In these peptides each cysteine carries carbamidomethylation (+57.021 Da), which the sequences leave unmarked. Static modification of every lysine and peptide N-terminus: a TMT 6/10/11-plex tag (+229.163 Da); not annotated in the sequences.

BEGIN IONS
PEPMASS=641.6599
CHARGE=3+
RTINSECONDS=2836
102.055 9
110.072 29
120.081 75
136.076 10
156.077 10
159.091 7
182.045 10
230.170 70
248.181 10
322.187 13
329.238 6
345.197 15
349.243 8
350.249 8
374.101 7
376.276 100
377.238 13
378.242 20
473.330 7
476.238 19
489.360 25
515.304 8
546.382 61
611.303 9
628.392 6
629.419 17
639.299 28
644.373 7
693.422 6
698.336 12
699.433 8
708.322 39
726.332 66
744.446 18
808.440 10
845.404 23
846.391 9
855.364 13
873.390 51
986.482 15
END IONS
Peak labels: {"376.276": "y1", "120.081": "F immonium", "230.170": "whole tag", "726.332": "b4", "546.382": "y3", "873.390": "b5", "708.322": "b4-H2O", "639.299": "b3", "489.360": "y2", "845.404": "a5", "476.238": "b2", "744.446": "y5-CH4SO", "629.419": "y4-CH4SO", "345.197": "b1", "986.482": "b6", "698.336": "a4", "136.076": "Y immonium", "808.440": "y5", "102.055": "E immonium", "611.303": "a3", "693.422": "y4"}
Proposed peptides: {"DMYSFLEDM(+15.99)GLK": 0.99}
Mods: oxidation on M9; Chemical formula: C80[13C]8H137N15[15N]2O26S2; Calculated mass: 1921.9571 Da; Explained intensity: 77%; Backbone bonds with an ion: 11 of 11; Source protein: Alpha-2-macroglobulin (A2M, P01023); Organism: Homo sapiens; Precursor neutral mass: 1921.958 Da

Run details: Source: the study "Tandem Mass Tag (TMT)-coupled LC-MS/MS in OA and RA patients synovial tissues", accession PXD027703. The sample is from Homo sapiens. Sample details: run type: fraction series; material: synovial tissue; mixed groups: rheumatoid arthritis pools and osteoarthritis pools; extract: high pH reversed-phase peptide fraction. The protease here was trypsin. Recorded with HCD fragmentation (instrument: Q Exactive).